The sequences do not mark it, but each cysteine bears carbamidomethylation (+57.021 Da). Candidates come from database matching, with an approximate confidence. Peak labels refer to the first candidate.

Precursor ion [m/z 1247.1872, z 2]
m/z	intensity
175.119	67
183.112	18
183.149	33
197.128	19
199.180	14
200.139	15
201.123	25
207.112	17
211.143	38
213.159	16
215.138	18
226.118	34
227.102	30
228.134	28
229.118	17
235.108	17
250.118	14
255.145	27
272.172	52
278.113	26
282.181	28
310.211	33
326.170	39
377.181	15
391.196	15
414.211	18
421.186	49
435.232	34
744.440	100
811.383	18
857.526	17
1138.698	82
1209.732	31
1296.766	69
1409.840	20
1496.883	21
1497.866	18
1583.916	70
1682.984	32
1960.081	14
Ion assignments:
- y1 +R, 175.12
- y2 +P, 272.17
- y3 +Y, 435.23
- y6 +PLV, 744.44
- y7 +I, 857.53
- y10 +PLA, 1138.70
- y11 +A, 1209.73
- y12 +S, 1296.77
- y13 +L, 1409.84
- y14 +S, 1496.88
- y15 +S, 1583.92
- y16 +V, 1682.98
- b2 +SF, 235.11
- b3 +W, 421.19
- b6 +INY, 811.38
- y2-NH3, 255.15
- a2, 207.11
- internal SL-H2O, 183.11
- internal PL-CO, 183.15
- internal IN-CO, 200.14
- internal SL, 201.12
- internal PL, 211.14
- internal LV, 213.16
- internal IN, 228.13
- internal NY-CO, 250.12
- internal NY, 278.11
- internal APL, 282.18
- internal PLV, 310.21
- internal NYV, 377.18
- internal INY, 391.20
- internal WIN, 414.21
Sequence: SFWINYVSSLSAPLAIPLVYPR
Assignment confidence: 0.50
Lower-ranked matches: SFWINYVSSISAPLAIPLVYPR - 0.50
Mass alone cannot separate the I and L versions.

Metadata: Digestion protease: trypsin. Precursors were fragmented using HCD.